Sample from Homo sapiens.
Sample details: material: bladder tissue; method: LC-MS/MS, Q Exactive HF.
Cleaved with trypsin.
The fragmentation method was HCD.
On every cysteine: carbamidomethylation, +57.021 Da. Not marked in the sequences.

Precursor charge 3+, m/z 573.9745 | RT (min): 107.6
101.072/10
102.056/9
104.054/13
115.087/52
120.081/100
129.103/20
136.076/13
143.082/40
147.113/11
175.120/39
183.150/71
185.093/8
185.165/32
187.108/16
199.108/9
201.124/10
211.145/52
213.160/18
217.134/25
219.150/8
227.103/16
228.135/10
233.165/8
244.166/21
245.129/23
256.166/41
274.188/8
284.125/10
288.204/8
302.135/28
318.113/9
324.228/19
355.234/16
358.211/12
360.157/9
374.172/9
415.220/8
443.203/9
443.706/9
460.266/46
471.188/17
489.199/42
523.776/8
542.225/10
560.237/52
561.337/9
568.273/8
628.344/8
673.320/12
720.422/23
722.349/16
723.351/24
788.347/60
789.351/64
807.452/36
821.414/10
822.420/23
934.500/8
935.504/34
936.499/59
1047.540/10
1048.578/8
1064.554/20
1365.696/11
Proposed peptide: (+43.01)-VIVSDVQESFIWVR
How sure: high, 99%
Mods: carbamylation on the N-terminus
Monoisotopic mass: 1718.8992 Da
Mass error: +1.5 ppm
Explained intensity: 39%
Bonds covered: 10 of 13
Taxon: Homo sapiens
Fragment ions: imm. F at 120.081; y7 at 936.499; a1 at 115.087; y3 at 460.266; b2 at 256.166; b1 at 143.082; y1 at 175.120; y6 at 807.452; int. VSD at 302.135; y5 at 720.422; y8 at 1064.554; b3 at 355.234; y11 at 1365.696; int. VSD-H2O at 284.125; imm. Q at 101.072; imm. E at 102.056; int. IVSD at 415.220; y2 at 274.188; y8-H2O++ at 523.776